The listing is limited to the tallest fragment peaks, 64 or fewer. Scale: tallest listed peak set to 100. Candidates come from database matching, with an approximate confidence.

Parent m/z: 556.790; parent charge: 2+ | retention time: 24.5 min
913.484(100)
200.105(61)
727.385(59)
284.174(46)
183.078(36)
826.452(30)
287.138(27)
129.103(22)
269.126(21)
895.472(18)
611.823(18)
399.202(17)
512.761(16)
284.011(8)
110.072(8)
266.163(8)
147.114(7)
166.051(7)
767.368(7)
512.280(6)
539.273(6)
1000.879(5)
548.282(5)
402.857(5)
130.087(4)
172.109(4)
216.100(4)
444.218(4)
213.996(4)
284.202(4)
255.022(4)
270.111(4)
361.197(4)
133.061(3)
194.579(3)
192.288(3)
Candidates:
1. AQSVSQIN[Deamidated]HK (99%)
PTMs: deamidation on N8; Chemical formula: C46H77N15O17; Calculated monoisotopic mass: 1111.5622 Da; Protein match: Golgi-associated PDZ and coiled-coil motif-containing protein (GOPC, Q9HD26); Location: 84-93; Order not fixed by the main ion series: A1-Q2, S5-I7
Peaks accounted for:
913.484 → y8+
200.105 → b2+
727.385 → y6+
284.174 → y2+
183.078 → b2-NH3+
826.452 → y7+
287.138 → b3+
129.103 → y1-H2O+
269.126 → b3-H2O+
895.472 → y8-H2O+
399.202 → y3+
512.761 → y9-NH3++
110.072 → imm(H)
266.163 → y2-H2O+
147.114 → y1+
548.282 → parent-NH3++
130.087 → y1-NH3+
172.109 → a2+
216.100 → int(QS)
270.111 → b3-NH3+

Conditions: Taxon: Homo sapiens. Digestion of the proteins employed trypsin. Fragment ions were generated by HCD.